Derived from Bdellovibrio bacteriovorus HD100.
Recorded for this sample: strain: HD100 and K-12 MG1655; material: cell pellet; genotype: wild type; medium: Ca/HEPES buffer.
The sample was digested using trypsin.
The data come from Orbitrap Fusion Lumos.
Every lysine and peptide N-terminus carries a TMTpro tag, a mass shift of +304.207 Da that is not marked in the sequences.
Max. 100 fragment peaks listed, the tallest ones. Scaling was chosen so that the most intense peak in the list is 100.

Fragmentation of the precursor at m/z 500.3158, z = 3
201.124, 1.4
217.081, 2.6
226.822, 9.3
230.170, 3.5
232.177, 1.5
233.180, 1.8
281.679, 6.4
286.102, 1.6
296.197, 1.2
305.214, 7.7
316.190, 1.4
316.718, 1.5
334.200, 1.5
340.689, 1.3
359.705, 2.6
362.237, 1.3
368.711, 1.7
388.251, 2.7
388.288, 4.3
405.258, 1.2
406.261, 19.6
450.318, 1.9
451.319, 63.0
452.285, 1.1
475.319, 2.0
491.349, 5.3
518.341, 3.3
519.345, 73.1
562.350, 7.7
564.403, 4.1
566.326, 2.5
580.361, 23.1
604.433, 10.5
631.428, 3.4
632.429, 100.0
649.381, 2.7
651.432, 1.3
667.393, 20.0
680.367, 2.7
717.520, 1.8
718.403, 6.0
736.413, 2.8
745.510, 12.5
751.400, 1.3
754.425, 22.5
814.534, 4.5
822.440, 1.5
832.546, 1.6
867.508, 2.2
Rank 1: TLLLSSEK, high
Modified residues: only the fixed ones
Error: -0.5 ppm
Intensity explained: 86%
Protein: Penicillin-binding protein 1A (mrcA, Q6MRC8)
Location: 133-140
Taxon: Bdellovibrio bacteriovorus
Measured neutral mass: 1497.926 Da
Ions assigned: 632.429 (b3), 519.345 (b2), 451.319 (y1), 580.361 (y2), 754.425 (y4), 667.393 (y3), 406.261 (b1), 745.510 (b4), 604.433 (a3), 562.350 (y2-18), 305.214 (intact tag), 281.679 (y2-18^2), 491.349 (a2), 814.534 (b5-18), 736.413 (y4-18), 649.381 (y3-18), 217.081 (int SE), 867.508 (y5), 717.520 (a4), 368.711 (y4-18^2), 832.546 (b5), 334.200 (y3^2), 201.124 (int LS)